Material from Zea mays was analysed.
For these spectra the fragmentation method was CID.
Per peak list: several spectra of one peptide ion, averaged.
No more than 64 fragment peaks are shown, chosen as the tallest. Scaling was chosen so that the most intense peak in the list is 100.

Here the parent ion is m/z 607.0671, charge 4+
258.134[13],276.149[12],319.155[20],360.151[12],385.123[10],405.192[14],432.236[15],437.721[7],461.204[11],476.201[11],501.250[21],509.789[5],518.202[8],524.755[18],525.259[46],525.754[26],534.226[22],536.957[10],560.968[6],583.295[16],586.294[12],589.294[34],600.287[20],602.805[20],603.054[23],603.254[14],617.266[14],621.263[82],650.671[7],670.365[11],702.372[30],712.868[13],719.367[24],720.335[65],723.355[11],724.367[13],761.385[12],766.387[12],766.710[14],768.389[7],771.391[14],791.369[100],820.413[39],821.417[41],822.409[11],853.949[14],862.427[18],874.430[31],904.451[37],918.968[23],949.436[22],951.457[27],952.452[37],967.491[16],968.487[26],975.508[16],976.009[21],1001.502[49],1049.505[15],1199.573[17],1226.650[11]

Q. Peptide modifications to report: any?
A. Yes, record carbamidomethylation on C8.

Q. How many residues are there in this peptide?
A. The peptide is 21 residues long.

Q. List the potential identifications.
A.
1. KTDMLLSC[Carbamidomethyl]HLPKPLAVSEEEK: 99%

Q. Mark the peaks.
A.
276.149 → y2
360.151 → internal-DML
385.123 → internal-SC[Carbamidomethyl]H
405.192 → y3
461.204 → internal-TDML
476.201 → b4
501.250 → y9++
534.226 → y4
589.294 → b5
600.287 → b10++
602.805 → precursor-NH3++++
603.054 → precursor-NH3++++ isotope
603.254 → y5-H2O
621.263 → y5
650.671 → y17+++
670.365 → y12++
702.372 → b6
712.868 → b12++
720.335 → y6
761.385 → b13++
766.387 → y20+++
766.710 → y20+++ isotope
771.391 → b7-H2O
791.369 → y7
862.427 → y15++
904.451 → y8
918.968 → y16++
949.436 → b8
975.508 → y17++
976.009 → y17++ isotope
1001.502 → y9
1199.573 → b10
1226.650 → y11

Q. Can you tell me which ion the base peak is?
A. m/z 791.369 is assigned as y7, that is, the last 7 residues (AVSEEEK), charge 1+.

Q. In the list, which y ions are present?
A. y2, y3, y4, y5, y6, y7, y8, y9, y11, y12, y15, y16, y17 and y20.

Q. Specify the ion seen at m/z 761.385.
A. The signal at m/z 761.385 is annotated b13++: the first 13 residues (KTDMLLSCHLPKP), charge 2+.

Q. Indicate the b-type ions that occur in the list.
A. b4, b5, b6, b8, b10, b12 and b13.